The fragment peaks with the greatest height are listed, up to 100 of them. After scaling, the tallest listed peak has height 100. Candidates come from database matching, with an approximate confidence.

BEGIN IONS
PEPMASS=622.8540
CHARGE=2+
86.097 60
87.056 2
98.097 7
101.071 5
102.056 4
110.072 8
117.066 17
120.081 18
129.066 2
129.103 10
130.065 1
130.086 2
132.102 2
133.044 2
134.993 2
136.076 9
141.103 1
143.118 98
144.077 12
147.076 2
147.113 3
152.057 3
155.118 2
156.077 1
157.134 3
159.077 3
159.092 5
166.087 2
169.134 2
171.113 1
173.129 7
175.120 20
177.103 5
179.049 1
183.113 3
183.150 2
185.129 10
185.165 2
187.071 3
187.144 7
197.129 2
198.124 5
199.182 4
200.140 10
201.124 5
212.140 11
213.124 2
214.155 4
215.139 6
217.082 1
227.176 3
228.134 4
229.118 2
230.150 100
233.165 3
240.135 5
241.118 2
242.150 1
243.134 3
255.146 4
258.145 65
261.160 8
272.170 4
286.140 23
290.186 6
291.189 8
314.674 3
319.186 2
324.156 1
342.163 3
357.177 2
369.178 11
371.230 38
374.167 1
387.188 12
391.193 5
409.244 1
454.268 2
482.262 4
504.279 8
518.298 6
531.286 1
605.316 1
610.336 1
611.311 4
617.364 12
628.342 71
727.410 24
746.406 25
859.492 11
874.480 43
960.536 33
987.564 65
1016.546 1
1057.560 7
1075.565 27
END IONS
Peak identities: {"175.120": "y1 +R", "272.170": "y2 +P", "531.286": "y5 +TSA", "628.342": "y6 +P", "314.674": "y6 2+", "727.410": "y7 +V", "874.480": "y8 +F", "987.564": "y9 +L", "258.145": "b2 +(+57.02)-SI", "371.230": "b3 +L", "518.298": "b4 +F", "617.364": "b5 +V", "255.146": "y2-NH3", "610.336": "y6-H2O", "611.311": "y6-NH3", "240.135": "b2-H2O", "117.066": "a1", "230.150": "a2", "159.077": "internal-SA", "169.134": "internal-VP-CO", "197.129": "internal-VP", "199.182": "internal-IL-CO", "227.176": "internal-IL", "233.165": "internal-LF-CO", "261.160": "internal-LF", "286.140": "internal-PTS", "357.177": "internal-PTSA", "86.097": "L/I immonium", "120.081": "F immonium"}
Potential peptides: {"(+57.02)-SILFVPTSAPR": 0.70}
Neutral mass: 1243.693 Da

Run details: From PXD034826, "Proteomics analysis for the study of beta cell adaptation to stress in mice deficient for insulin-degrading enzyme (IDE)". Taxonomy: Mus musculus. The sample: strain: NOD; material: pancreatic islets. The enzyme used for digestion was trypsin. Instrument | timsTOF. Processing: isotope clusters collapsed and converted to charge 1; other peaks left as measured.